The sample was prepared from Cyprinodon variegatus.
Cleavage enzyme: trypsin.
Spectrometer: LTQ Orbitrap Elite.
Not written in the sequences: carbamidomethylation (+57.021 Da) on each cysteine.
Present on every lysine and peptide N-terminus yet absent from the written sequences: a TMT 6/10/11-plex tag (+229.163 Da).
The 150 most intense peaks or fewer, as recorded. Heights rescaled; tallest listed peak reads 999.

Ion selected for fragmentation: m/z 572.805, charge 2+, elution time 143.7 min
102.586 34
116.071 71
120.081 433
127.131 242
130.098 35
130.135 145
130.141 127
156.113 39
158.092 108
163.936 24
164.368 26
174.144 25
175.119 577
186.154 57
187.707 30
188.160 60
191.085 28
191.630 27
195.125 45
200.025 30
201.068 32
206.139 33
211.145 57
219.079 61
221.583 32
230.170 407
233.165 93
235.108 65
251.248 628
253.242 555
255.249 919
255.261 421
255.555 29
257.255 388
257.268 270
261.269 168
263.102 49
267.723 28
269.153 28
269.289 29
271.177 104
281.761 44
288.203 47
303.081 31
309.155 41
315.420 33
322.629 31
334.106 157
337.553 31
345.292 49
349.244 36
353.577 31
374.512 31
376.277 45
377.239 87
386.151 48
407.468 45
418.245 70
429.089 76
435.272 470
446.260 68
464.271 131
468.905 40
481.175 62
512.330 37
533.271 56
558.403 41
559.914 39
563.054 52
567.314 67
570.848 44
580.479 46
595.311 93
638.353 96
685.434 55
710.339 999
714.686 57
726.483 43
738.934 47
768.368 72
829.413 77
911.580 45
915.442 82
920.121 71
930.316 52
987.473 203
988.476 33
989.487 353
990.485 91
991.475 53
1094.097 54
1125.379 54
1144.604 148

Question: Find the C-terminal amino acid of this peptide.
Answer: Arginine, R.

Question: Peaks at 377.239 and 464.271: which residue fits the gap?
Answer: The difference is 87.032, which corresponds to serine (S), residue mass 87.032.

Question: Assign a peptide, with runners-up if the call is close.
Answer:
#1 FSMDFLR 95%

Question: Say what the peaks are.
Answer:
175.119 y1
288.203 y2
435.272 y3
768.368 y6
377.239 b1
464.271 b2
595.311 b3
710.339 b4
158.092 y1-NH3
271.177 y2-NH3
418.245 y3-NH3
533.271 y4-NH3
446.260 b2-H2O
349.244 a1
567.314 a3
1144.604 precursor
334.106 int. SMD
481.175 int. SMDF
120.081 immonium F
230.170 tag ion
127.131 reporter
130.135 reporter
130.141 reporter

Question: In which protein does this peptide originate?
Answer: Palmitoyl-protein thioesterase ABHD10, mitochondrial (A0A3Q2DA43), residues 202 to 208; number of other genes with the same peptide: 1.

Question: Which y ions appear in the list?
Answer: y1, y2, y3 and y6.